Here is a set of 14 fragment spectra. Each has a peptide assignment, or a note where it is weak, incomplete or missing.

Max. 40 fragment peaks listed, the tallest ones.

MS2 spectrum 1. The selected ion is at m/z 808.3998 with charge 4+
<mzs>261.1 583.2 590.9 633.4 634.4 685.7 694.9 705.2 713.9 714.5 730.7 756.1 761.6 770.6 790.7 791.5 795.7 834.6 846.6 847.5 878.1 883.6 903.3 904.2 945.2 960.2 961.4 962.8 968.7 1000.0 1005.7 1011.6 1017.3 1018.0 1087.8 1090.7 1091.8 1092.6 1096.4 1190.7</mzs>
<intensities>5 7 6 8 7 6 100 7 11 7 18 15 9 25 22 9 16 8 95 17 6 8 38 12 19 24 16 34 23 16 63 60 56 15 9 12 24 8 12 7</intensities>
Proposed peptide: AQQAAIKEEASANNLSDTSQEAQEIQEAKK
Match confidence: 90%
Order not fixed by the main ion series: A1-Q2, A5-I6, K7-A10, S11-A12, S16-T18, S19-K30
Assigned peaks:
m/z 694.9: y12²⁺
m/z 846.6: y15²⁺
m/z 903.3: y16²⁺
m/z 960.2: y17²⁺
m/z 1017.3: y18²⁺
m/z 1096.4: y20²⁺
m/z 883.6: y24³⁺
m/z 945.2: y26³⁺
m/z 968.7: y27³⁺
m/z 1011.6: y28³⁺
m/z 583.2: b6
m/z 713.9: b14²⁺
m/z 770.6: b15²⁺
m/z 761.6: b15-H2O²⁺

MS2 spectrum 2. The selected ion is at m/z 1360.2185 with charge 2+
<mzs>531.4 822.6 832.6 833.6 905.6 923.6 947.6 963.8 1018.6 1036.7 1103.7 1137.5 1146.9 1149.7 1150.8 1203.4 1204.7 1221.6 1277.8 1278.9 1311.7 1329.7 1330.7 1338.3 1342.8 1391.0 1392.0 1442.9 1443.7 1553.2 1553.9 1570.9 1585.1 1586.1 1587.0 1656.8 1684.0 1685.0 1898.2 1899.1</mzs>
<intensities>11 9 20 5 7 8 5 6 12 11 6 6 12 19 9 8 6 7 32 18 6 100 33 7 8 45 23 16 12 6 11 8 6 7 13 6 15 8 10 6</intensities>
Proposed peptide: TNVIHSGLTLLQIPEGVDWDGEVVK
Match confidence: 99%
Order not fixed by the main ion series: T1-V3, H5-L8, P14-E15, G16-V17, W19-D20, G21-K25
Assigned peaks:
m/z 531.4: y5
m/z 832.6: y7
m/z 947.6: y8
m/z 1103.7: y10
m/z 1329.7: y12
m/z 1442.9: y13
m/z 1570.9: y14
m/z 1684.0: y15
m/z 1898.2: y17
m/z 1146.9: y21²⁺
m/z 1203.4: y22²⁺
m/z 822.6: b8
m/z 923.6: b9
m/z 1036.7: b10
m/z 1149.7: b11
m/z 1277.8: b12
m/z 1391.0: b13
m/z 1311.7: y12-H2O
m/z 1553.9: y14-NH3
m/z 905.6: b9-H2O
m/z 1018.6: b10-H2O
m/z 833.6: y7 13C
m/z 1150.8: b11 13C
m/z 1278.9: b12 13C
m/z 1330.7: y12 13C
m/z 1392.0: b13 13C
m/z 1443.7: y13 13C
m/z 1685.0: y15 13C
m/z 1899.1: y17 13C

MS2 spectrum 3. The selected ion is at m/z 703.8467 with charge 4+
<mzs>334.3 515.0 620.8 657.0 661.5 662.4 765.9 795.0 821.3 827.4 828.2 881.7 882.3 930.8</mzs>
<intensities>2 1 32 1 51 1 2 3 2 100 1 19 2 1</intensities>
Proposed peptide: GIYPSSANYTTDLHSLGQYVQEGRR
Match confidence: 90%
Order not fixed by the main ion series: G1-I2, S6-Y9, T10-R25
Assigned peaks:
m/z 620.8: y16³⁺
m/z 765.9: y20³⁺
m/z 795.0: y21³⁺
m/z 827.4: y22³⁺
m/z 881.7: y23³⁺
m/z 334.3: b3

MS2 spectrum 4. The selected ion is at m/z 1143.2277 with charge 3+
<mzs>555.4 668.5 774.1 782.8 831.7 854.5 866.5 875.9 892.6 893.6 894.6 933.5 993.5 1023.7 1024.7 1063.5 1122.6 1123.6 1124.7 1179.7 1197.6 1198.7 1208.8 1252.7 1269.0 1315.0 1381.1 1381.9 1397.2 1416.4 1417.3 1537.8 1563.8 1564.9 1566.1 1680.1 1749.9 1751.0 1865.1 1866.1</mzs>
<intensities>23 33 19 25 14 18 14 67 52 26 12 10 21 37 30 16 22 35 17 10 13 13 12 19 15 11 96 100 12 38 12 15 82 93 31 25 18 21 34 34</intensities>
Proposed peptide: IKNQLAPGTEGGFTTYWPTNEVMPIFDAAMK
Match confidence: 90%
Order not fixed by the main ion series: I1-L5, P7-G11, G12-Y16, P18-E21, P24-K31
Assigned peaks:
m/z 892.6: y8
m/z 1023.7: y9
m/z 1122.6: y10
m/z 1563.8: y14
m/z 782.8: y14²⁺
m/z 1749.9: y15
m/z 875.9: y15²⁺
m/z 1381.1: y25²⁺
m/z 1416.4: y26²⁺
m/z 668.5: b6
m/z 555.4: b11²⁺
m/z 1865.1: b17
m/z 1269.0: b23²⁺
m/z 866.5: y15-H2O²⁺
m/z 1179.7: y21-H2O²⁺
m/z 893.6: y8 13C
m/z 1024.7: y9 13C
m/z 1564.9: y14 13C
m/z 1751.0: y15 13C
m/z 1866.1: b17 13C

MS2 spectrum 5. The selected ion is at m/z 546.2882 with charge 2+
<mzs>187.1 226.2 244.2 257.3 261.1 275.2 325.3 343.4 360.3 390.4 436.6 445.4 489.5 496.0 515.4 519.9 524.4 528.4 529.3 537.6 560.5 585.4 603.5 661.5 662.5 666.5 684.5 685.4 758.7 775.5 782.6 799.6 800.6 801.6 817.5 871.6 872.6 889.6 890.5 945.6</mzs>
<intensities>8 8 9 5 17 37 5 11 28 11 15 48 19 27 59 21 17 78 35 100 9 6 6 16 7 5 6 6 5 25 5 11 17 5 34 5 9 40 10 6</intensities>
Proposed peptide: TTNNTAVDKK
Match confidence: 99%
Order not fixed by the main ion series: none
Assigned peaks:
m/z 275.2: y2
m/z 390.4: y3
m/z 489.5: y4
m/z 560.5: y5
m/z 661.5: y6
m/z 775.5: y7
m/z 889.6: y8
m/z 445.4: y8²⁺
m/z 496.0: y9²⁺
m/z 603.5: b6
m/z 817.5: b8
m/z 945.6: b9
m/z 257.3: y2-H2O
m/z 871.6: y8-H2O
m/z 872.6: y8-NH3
m/z 436.6: y8-H2O²⁺
m/z 585.4: b6-H2O
m/z 684.5: b7-H2O
m/z 799.6: b8-H2O
m/z 537.6: prec-H2O²⁺
m/z 662.5: y6 13C
m/z 890.5: y8 13C

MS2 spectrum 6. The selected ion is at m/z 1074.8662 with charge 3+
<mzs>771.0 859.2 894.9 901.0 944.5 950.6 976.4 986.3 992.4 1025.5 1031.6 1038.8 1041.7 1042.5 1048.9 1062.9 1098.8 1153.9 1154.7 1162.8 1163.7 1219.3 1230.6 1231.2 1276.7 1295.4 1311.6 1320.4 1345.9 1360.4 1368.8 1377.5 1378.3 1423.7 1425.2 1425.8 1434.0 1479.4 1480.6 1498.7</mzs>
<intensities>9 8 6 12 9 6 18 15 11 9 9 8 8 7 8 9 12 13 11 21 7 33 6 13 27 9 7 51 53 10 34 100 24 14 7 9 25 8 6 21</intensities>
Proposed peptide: LNEINSDIQNMYAENQGLLETDKTIIDK
Match confidence: 45%
Alternative assignments: INEINSDIQNMYAENQGLLETDKTIIDK, 45%
These differ only by I and L, which have the same mass.
Assigned peaks (first sequence):
m/z 1345.9: y12
m/z 859.2: y15²⁺
m/z 894.9: y16²⁺
m/z 976.4: y17²⁺
m/z 1041.7: y18²⁺
m/z 1098.8: y19²⁺
m/z 1162.8: y20²⁺
m/z 1219.3: y21²⁺
m/z 1276.7: y22²⁺
m/z 1320.4: y23²⁺
m/z 1377.5: y24²⁺
m/z 1434.0: y25²⁺

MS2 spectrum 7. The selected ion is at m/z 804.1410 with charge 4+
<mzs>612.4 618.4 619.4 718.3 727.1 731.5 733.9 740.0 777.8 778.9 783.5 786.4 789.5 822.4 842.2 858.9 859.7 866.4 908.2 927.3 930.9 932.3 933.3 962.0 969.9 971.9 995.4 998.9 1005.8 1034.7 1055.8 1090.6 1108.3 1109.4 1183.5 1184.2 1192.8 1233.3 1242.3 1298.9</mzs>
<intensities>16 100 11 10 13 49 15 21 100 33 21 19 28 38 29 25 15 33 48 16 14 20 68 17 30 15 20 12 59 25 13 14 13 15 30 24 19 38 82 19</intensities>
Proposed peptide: VVSMPNWNAFEQQSEEYKESVIPSSVTK
Match confidence: 90%
Order not fixed by the main ion series: S3-M4, P5-A9, S14-E15, E16-S20, P23-K28
Assigned peaks:
m/z 618.4: y6
m/z 731.5: y7
m/z 733.9: y13²⁺
m/z 842.2: y15²⁺
m/z 969.9: y17²⁺
m/z 1034.7: y18²⁺
m/z 1108.3: y19²⁺
m/z 933.3: y24³⁺
m/z 1005.8: y26³⁺
m/z 1192.8: b20²⁺
m/z 1242.3: b21²⁺
m/z 1298.9: b22²⁺
m/z 1183.5: b20-H2O²⁺
m/z 1233.3: b21-H2O²⁺
m/z 786.4: a7
m/z 619.4: y6 13C

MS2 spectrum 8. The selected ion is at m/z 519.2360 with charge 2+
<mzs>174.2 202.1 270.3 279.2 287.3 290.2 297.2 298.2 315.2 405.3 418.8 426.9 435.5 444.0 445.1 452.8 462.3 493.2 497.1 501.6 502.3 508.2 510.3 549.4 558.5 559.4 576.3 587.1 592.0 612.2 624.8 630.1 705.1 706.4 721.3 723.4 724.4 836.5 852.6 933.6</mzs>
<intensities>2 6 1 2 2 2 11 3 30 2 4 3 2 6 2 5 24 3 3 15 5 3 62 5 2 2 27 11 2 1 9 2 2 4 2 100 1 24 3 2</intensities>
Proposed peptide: NSIFNGDRD
Match confidence: 99%
Order not fixed by the main ion series: N1-S2, F4-G6, R8-D9
Assigned peaks:
m/z 290.2: y2
m/z 405.3: y3
m/z 723.4: y6
m/z 836.5: y7
m/z 418.8: y7²⁺
m/z 202.1: b2
m/z 315.2: b3
m/z 706.4: y6-NH3
m/z 297.2: b3-H2O
m/z 174.2: a2
m/z 287.3: a3
m/z 462.3: y4 or b4
m/z 576.3: y5 or b5
m/z 510.3: prec-H2O²⁺
m/z 724.4: y6 13C

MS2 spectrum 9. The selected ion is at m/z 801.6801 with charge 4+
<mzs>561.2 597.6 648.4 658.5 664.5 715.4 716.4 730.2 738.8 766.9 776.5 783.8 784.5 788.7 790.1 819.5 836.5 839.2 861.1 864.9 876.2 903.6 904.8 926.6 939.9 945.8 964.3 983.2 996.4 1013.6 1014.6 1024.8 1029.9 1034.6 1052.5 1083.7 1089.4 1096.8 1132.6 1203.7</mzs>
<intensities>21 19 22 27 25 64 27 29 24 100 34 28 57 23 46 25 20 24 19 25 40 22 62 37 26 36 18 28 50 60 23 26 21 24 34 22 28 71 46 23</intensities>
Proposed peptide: ITQGTEGLNVPNEPIIPFIIGDGIGPDIWK
Match confidence: 60%
Alternative assignments: another sequence or form, 40%
Assigned peaks:
m/z 561.2: y4
m/z 658.5: y5
m/z 715.4: y6
m/z 1013.6: b10
m/z 839.2: b16²⁺
m/z 716.4: y6 13C
m/z 1014.6: b10 13C

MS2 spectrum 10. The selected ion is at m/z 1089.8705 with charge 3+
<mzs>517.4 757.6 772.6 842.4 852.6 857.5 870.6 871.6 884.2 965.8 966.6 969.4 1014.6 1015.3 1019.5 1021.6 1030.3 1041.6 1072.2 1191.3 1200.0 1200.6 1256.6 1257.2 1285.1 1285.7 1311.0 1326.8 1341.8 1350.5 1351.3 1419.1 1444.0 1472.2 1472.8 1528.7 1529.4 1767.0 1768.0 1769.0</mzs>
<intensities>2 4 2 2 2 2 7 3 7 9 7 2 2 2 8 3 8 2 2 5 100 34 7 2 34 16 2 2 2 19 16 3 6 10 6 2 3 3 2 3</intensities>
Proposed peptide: VLIGWMGLPEIEYPTDNEGWAHC(+57.02)LTIPR
Match confidence: 90%
Order not fixed by the main ion series: V1-L2, G4-W5, M6-G7, P9-I11, P14-R28
Assigned peaks:
m/z 1767.0: y15
m/z 884.2: y15²⁺
m/z 965.8: y16²⁺
m/z 1030.3: y17²⁺
m/z 1200.0: y20²⁺
m/z 1256.6: y21²⁺
m/z 1350.5: y23²⁺
m/z 1472.2: y25²⁺
m/z 1019.5: y26³⁺
m/z 757.6: b7
m/z 870.6: b8
m/z 852.6: b8-H2O
m/z 871.6: b8 13C
m/z 1768.0: y15 13C

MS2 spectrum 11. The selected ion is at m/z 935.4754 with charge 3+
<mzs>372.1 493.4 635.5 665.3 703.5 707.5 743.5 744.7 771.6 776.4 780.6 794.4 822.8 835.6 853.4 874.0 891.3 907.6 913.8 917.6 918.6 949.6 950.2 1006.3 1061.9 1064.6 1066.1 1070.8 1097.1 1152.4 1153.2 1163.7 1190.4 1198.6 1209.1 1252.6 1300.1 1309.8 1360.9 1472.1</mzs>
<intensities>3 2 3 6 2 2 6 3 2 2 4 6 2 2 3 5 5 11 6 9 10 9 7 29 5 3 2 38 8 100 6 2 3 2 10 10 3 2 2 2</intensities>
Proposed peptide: DADSLYEIPLQLSQQNMDDIVIKR
Match confidence: 90%
Order not fixed by the main ion series: D1-D3, P9-Q11, L12-D18, D19-R24
Assigned peaks:
m/z 743.5: y6
m/z 780.6: y13²⁺
m/z 949.6: y16²⁺
m/z 1006.3: y17²⁺
m/z 1070.8: y18²⁺
m/z 1152.4: y19²⁺
m/z 1209.1: y20²⁺
m/z 1252.6: y21²⁺
m/z 665.3: b6
m/z 794.4: b7
m/z 907.6: b8

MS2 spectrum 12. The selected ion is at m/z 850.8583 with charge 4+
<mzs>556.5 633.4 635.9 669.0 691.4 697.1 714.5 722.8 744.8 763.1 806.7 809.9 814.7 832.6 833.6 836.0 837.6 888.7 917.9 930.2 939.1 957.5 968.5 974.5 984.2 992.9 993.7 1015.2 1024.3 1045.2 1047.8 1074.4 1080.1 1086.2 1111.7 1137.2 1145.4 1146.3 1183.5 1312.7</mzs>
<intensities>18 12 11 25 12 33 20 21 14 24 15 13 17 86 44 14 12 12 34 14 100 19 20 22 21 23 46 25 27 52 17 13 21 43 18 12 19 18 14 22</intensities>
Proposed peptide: (-17.03)-QVESSHSTESQEPSHQDSTPQHEEEYYNK
Match confidence: 90%
Order not fixed by the main ion series: Q1-H6, T8-E9, S10-Q11, P13-S14, H15-D17, S18-T19, P20-Q21, E23-Y27, N28-K29
Assigned peaks:
m/z 974.5: y7
m/z 1111.7: y8
m/z 556.5: y8²⁺
m/z 669.0: y10²⁺
m/z 763.1: y12²⁺
m/z 635.9: y15³⁺
m/z 1045.2: y17²⁺
m/z 697.1: y17³⁺
m/z 888.7: y22³⁺
m/z 917.9: y23³⁺
m/z 968.5: b9
m/z 1183.5: b11
m/z 1312.7: b12
m/z 1145.4: b21²⁺
m/z 809.9: b22³⁺
m/z 1047.8: b27³⁺
m/z 633.4: b6-H2O
m/z 930.2: b17-H2O²⁺
m/z 1024.3: b19-H2O²⁺
m/z 939.1: b17²⁺ or b25³⁺
m/z 957.5: y7-NH3 or y24-H2O³⁺

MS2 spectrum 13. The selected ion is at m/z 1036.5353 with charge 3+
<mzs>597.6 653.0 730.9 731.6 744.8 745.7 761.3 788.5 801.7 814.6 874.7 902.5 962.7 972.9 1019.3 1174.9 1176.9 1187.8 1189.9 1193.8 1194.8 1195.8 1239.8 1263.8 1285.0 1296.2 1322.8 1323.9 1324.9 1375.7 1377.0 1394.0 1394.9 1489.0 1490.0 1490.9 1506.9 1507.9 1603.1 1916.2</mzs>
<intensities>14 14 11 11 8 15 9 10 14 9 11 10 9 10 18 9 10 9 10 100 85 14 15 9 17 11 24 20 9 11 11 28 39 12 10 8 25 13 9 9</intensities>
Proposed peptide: LLADKGYLDDVDGLIIAEPTGSGIYYAHK
Match confidence: 90%
Order not fixed by the main ion series: L1-L8, D9-L14, P19-Y25, Y26-K29
Assigned peaks:
m/z 1193.8: y11
m/z 1322.8: y12
m/z 1394.0: y13
m/z 1506.9: y14
m/z 874.7: b8
m/z 1489.0: b14
m/z 1296.2: b25²⁺
m/z 1176.9: y11-NH3
m/z 597.6: y11²⁺ or y17³⁺
m/z 801.7: b15²⁺ or y15-H2O²⁺
m/z 1194.8: y11 13C
m/z 1323.9: y12 13C
m/z 1490.0: b14 13C
m/z 1507.9: y14 13C

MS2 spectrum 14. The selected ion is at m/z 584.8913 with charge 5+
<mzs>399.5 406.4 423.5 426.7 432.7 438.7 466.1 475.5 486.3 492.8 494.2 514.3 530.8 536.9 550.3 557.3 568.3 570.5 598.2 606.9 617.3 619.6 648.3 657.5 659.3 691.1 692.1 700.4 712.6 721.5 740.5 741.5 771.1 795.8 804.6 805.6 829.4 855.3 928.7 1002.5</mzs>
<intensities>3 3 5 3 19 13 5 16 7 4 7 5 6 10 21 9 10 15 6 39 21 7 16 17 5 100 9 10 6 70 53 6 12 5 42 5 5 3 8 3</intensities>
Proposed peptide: VKREDAVWDLTQVFADFAEGDFHPK
Match confidence: 90%
Order not fixed by the main ion series: V1-W8, A15-A18, G20-K25
Assigned peaks:
m/z 700.4: y6
m/z 829.4: y7
m/z 617.3: y11²⁺
m/z 691.1: y12²⁺
m/z 740.5: y13²⁺
m/z 804.6: y14²⁺
m/z 536.9: y14³⁺
m/z 570.5: y15³⁺
m/z 492.8: b8²⁺
m/z 550.3: b9²⁺
m/z 606.9: b10²⁺
m/z 657.5: b11²⁺
m/z 721.5: b12²⁺
m/z 771.1: b13²⁺
m/z 928.7: b16-H2O²⁺

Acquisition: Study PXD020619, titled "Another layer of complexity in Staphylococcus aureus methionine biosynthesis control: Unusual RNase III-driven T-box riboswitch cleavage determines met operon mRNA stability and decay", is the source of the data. Biological source: Staphylococcus aureus subsp. aureus str. Newman. Proteolysis: trypsin. Fragment masses are of low resolution, good to about 0.5 m/z.